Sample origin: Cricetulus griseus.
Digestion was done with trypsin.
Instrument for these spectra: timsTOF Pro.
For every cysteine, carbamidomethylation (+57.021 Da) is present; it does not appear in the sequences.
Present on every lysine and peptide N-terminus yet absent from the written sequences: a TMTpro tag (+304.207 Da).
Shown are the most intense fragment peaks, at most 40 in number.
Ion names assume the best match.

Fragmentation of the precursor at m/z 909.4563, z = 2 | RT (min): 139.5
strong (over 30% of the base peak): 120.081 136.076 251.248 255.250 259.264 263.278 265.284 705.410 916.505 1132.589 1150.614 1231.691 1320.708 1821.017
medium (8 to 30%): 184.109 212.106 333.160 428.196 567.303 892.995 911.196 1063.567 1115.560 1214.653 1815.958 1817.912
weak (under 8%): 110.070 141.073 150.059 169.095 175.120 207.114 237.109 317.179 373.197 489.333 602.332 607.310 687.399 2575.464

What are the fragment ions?
150.059 y1+ +M | 489.333 b2+ +AI | 705.410 b4+ +SE | 916.505 b6+ +PN | 1063.567 b7+ +F | 1150.614 b8+ +S | 1320.708 b10+ +VA | 687.399 b4-H2O+ | 1132.589 b8-H2O+ | 1817.912 precursor+ | 120.081 immonium F | 136.076 immonium Y

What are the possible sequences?
* AISEPNFSVAYANM, 99%

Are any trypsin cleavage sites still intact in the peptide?
None present.